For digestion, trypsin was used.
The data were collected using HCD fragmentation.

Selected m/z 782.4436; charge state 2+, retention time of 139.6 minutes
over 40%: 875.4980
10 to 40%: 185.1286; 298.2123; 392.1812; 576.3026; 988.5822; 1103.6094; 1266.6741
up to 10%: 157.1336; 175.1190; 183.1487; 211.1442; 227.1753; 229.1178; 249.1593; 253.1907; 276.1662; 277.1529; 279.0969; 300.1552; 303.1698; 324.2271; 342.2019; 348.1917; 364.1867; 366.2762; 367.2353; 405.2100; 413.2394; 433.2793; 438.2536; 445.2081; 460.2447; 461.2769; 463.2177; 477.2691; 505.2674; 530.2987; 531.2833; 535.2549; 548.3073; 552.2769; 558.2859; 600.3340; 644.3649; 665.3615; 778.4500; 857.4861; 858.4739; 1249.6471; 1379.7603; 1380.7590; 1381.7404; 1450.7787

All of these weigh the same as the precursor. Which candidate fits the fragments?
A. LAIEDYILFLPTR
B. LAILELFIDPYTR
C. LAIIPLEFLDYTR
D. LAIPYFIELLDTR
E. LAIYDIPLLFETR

Result: E, LAIYDIPLLFETR.

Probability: 0.99
Labelled peaks:
- 875.4980: y7
- 1266.6741: y10
- 1103.6094: y9
- 185.1286: b2
- 988.5822: y8
- 392.1812: internal IYD
- 298.2123: b3
- 576.3026: b5
- 463.2177: internal AIYD
- 157.1336: a2
- 276.1662: y2
- 249.1593: internal IY-CO
- 552.2769: y4
- 1379.7603: y11
- 1380.7590: y11 M+1
- 858.4739: y7-NH3
- 665.3615: y5
- 277.1529: internal IY
- 279.0969: internal YD
- 175.1190: y1
- 548.3073: a5
- 324.2271: internal IPL
- 211.1442: internal IP
- 778.4500: y6
- 405.2100: y3
- 505.2674: internal IYDI
- 433.2793: a4
- 438.2536: y7++
- 183.1487: internal IP-CO
- 857.4861: y7-H2O
- 535.2549: y4-NH3
- 348.1917: internal AIY
- 229.1178: internal DI
- 461.2769: b4
- 227.1753: internal LL
- 1249.6471: y10-NH3